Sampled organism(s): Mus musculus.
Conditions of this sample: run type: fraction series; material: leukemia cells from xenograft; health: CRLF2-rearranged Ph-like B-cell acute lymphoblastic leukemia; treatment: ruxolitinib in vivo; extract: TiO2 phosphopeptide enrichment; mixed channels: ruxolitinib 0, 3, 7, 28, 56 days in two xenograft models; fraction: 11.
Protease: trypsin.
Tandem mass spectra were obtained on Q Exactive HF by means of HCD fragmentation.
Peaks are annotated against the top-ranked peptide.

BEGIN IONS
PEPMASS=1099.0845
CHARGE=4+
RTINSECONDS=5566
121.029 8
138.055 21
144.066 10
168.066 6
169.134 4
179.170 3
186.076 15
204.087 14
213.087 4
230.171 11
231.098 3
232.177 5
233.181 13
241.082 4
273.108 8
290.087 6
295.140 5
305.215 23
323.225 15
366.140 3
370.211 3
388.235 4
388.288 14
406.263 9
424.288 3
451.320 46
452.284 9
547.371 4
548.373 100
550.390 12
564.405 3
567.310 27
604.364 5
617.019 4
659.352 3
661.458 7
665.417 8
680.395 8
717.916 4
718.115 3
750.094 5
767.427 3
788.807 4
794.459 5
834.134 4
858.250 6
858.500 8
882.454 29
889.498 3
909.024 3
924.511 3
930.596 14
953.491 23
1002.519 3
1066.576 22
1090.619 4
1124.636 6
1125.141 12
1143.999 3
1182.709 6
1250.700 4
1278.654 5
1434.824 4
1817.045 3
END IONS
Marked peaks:
y(1): 451.320
y(2): 564.405
y(15)++: 1124.636
y(15)+++: 750.094
b(1): 406.263
b(3): 604.364
b(6): 889.498
intact tag: 305.215
y(15)++ isotope: 1125.141
Peptide call: [+304.2071]-TPTPSTPGDTQPNT[+79.9663]PAPVPPAEDGIK[+304.2071]IEENSLK[+304.2071] with an M+2 precursor 0.35 or [+304.2071]-TPTPSTPGDT[+79.9663]QPNTPAPVPPAEDGIK[+304.2071]IEENSLK[+304.2071] with an M+2 precursor 0.10 or [+304.2071]-TPTPST[+79.9663]PGDTQPNTPAPVPPAEDGIK[+304.2071]IEENSLK[+304.2071] with an M+2 precursor 0.05
The site of the modification is ambiguous.
Neutral mass: 4392.309 Da (M+2 peak)